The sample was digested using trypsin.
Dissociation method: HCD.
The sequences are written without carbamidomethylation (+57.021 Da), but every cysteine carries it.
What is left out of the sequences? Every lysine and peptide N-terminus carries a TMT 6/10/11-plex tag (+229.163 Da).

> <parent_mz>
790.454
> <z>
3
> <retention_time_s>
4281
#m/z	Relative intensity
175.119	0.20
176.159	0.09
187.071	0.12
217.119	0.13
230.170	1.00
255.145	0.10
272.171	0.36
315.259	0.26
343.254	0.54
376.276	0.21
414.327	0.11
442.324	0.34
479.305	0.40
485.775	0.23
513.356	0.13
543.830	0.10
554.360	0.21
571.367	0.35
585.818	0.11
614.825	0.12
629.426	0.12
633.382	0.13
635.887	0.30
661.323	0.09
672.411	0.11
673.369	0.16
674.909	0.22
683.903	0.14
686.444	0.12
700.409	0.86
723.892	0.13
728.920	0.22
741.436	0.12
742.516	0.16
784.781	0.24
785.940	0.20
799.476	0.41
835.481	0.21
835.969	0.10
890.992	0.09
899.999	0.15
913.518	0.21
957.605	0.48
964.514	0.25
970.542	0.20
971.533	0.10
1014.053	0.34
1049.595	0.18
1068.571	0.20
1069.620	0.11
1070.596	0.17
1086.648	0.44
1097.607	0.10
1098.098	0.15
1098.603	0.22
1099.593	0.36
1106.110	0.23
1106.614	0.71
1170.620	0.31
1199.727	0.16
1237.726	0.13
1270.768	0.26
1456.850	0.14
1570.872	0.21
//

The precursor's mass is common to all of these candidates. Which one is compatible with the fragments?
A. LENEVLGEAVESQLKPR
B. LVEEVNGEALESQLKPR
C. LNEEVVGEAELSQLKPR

The peptide is LVEEVNGEALESQLKPR (B).

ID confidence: almost certain
Assignments:
* 175.119 = y1
* 187.071 = int GE
* 230.170 = tag ion
* 255.145 = y2-NH3
* 272.171 = y2
* 315.259 = a1
* 343.254 = b1
* 414.327 = a2
* 442.324 = b2
* 479.305 = y6^2
* 543.830 = y7^2
* 571.367 = b3
* 629.426 = y3
* 635.887 = y9^2
* 672.411 = a4
* 686.444 = int SQLK
* 700.409 = b4
* 728.920 = y11^2
* 742.516 = y4
* 784.781 = precursor-NH3^3
* 785.940 = y12^2
* 799.476 = b5
* 835.481 = y13^2
* 890.992 = y14-H2O^2
* 899.999 = y14^2
* 913.518 = b6
* 957.605 = y6
* 964.514 = y15^2
* 970.542 = b7
* 1014.053 = y16^2
* 1049.595 = b15^2
* 1069.620 = y7-NH3
* 1086.648 = y7
* 1099.593 = b8
* 1170.620 = b9
* 1199.727 = y8
* 1270.768 = y9
* 1570.872 = y12